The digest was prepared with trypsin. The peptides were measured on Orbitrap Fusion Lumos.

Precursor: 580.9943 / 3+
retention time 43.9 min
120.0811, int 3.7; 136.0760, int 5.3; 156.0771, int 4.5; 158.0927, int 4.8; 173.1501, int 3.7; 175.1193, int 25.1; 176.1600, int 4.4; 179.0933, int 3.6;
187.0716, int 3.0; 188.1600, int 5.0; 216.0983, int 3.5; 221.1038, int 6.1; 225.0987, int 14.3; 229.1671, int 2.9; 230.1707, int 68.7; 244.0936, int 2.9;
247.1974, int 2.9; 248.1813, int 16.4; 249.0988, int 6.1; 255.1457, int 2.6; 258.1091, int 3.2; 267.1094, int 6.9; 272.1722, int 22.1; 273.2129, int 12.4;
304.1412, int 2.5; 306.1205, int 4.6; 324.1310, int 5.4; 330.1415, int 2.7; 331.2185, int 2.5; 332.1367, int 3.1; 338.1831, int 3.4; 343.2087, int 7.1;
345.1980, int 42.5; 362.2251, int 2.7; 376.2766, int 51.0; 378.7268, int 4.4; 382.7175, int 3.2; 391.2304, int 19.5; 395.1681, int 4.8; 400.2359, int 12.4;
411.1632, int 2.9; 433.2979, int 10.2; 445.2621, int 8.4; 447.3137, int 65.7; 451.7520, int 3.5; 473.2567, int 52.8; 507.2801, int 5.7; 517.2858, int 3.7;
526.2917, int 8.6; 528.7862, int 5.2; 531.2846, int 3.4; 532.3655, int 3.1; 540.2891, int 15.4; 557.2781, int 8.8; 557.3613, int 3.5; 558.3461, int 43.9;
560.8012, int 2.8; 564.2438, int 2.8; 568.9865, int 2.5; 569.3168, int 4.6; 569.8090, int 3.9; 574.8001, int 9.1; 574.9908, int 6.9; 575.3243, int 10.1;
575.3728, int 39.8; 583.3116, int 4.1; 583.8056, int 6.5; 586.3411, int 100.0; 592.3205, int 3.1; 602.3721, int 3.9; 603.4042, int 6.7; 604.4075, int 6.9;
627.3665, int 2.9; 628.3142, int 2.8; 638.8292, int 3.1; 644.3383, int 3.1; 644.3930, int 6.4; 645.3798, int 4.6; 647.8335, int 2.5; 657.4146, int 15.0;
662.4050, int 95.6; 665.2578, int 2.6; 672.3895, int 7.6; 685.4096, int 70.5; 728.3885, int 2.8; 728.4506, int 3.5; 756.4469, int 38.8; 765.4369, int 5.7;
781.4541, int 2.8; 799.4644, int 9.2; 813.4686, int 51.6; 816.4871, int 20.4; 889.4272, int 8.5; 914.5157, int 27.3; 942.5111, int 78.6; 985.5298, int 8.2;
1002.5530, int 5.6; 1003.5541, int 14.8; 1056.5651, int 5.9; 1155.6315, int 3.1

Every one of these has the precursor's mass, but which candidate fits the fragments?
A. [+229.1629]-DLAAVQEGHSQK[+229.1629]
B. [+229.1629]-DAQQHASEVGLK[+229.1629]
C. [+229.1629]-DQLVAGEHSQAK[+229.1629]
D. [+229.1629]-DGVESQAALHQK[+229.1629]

The peptide is [+229.1629]-DQLVAGEHSQAK[+229.1629] (C). The b and y ions that match come to 2 for A, 2 for B, 20 for C and 2 for D.

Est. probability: 0.99
Explained peaks:
internal GE 187.0716
internal SQ 216.0983
internal HS 225.0987
intact tag 230.1707
internal EH-H2O 249.0988
internal AGE 258.1091
internal EH 267.1094
internal GEH-H2O 306.1205
internal GEH 324.1310
b1 345.1980
y1 376.2766
y5-H2O^2+ 391.2304
internal AGEH 395.1681
y5^2+ 400.2359
internal GEHS 411.1632
a2 445.2621
y2 447.3137
b2 473.2567
y8^2+ 528.7862
b8-H2O^2+ 531.2846
b8^2+ 540.2891
y3-H2O 557.3613
a3 558.3461
b3-NH3 569.3168
y9-NH3^2+ 569.8090
b9-H2O^2+ 574.8001
prec-H2O^3+ 574.9908
prec-NH3^3+ 575.3243
y3 575.3728
b9^2+ 583.8056
b3 586.3411
b10-H2O^2+ 638.8292
y4-H2O 644.3930
y4-NH3 645.3798
b10^2+ 647.8335
a4 657.4146
y4 662.4050
b4 685.4096
a5 728.4506
b5 756.4469
y5-H2O 781.4541
y5 799.4644
b6 813.4686
a7 914.5157
b7 942.5111
y7 985.5298
y8 1056.5651
y9 1155.6315
Further peaks fit a co-eluting peptide: [+229.1629]-DPDAVGK[+229.1629]/2 at m/z 580.34, with y2 433.2979, y3 532.3655, b3 557.2781, y4 603.4042, b4 628.3142